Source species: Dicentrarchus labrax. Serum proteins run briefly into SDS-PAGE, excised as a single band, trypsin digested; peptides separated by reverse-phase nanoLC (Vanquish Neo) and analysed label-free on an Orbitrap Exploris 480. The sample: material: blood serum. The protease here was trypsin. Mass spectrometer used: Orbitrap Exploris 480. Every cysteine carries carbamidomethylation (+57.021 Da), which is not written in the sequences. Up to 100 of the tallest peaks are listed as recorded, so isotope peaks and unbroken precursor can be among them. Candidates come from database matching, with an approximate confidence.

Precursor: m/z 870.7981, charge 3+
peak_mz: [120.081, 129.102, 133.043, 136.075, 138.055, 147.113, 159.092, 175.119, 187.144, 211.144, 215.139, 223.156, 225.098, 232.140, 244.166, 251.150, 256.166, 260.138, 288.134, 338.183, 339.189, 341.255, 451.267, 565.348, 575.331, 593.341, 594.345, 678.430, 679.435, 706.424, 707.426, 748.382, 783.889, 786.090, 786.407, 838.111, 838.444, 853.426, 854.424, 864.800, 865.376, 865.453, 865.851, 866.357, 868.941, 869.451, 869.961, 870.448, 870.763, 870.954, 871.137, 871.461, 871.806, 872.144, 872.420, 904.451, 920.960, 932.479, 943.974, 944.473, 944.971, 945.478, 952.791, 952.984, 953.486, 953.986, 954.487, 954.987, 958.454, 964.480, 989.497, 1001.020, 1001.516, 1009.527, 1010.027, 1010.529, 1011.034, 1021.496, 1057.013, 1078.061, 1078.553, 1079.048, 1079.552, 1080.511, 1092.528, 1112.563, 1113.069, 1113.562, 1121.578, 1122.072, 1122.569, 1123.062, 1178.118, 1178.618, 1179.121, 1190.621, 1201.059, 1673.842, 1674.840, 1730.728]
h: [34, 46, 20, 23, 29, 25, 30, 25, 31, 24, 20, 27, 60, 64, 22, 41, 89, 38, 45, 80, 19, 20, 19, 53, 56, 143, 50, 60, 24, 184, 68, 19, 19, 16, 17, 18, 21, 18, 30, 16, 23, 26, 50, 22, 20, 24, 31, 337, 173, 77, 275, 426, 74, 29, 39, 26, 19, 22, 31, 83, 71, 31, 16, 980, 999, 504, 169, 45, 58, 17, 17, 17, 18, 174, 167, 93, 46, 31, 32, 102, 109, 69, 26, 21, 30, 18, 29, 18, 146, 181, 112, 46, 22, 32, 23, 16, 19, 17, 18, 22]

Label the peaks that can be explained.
{"175.119": "y_1", "232.140": "y_2", "783.889": "y_13^2", "868.941": "y_15^2", "904.451": "y_16^2", "952.984": "y_17^2", "1009.527": "y_18^2", "1078.061": "y_19^2", "1121.578": "y_20^2", "1178.118": "y_21^2", "256.166": "b_3", "593.341": "b_6", "706.424": "b_7", "943.974": "y_17-18^2", "944.473": "y_17-17^2", "1001.020": "y_18-17^2", "1112.563": "y_20-18^2", "1113.069": "y_20-17^2", "575.331": "b_6-18", "129.102": "a_2", "565.348": "a_6", "678.430": "a_7", "864.800": "prec-18^3", "211.144": "int. IP", "223.156": "int. HI-28", "225.098": "int. SH", "251.150": "int. HI", "338.183": "int. ISH", "451.267": "int. ISHI", "120.081": "immonium F", "339.189": "int. ISH+i", "594.345": "b_6+i", "679.435": "a_7+i", "707.426": "b_7+i", "944.971": "y_17-17^2+i", "945.478": "y_17-17^2+2i", "953.486": "y_17^2+i", "953.986": "y_17^2+2i", "954.487": "y_17^2+3i", "1001.516": "y_18-17^2+i", "1010.027": "y_18^2+i", "1010.529": "y_18^2+2i", "1011.034": "y_18^2+3i", "1078.553": "y_19^2+i", "1079.048": "y_19^2+2i", "1079.552": "y_19^2+3i", "1113.562": "y_20-17^2+i", "1122.072": "y_20^2+i", "1122.569": "y_20^2+2i", "1123.062": "y_20^2+3i", "1178.618": "y_21^2+i", "1179.121": "y_21^2+2i"}

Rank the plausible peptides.
VGVISHIPAGISHTFSFTERLEGR
Est. probability: 99%

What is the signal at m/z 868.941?
m/z 868.941 is labelled y_15^2, which refers to the last 15 residues (GISHTFSFTERLEGR), charge 2+.

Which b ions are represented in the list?
b3, b6 and b7.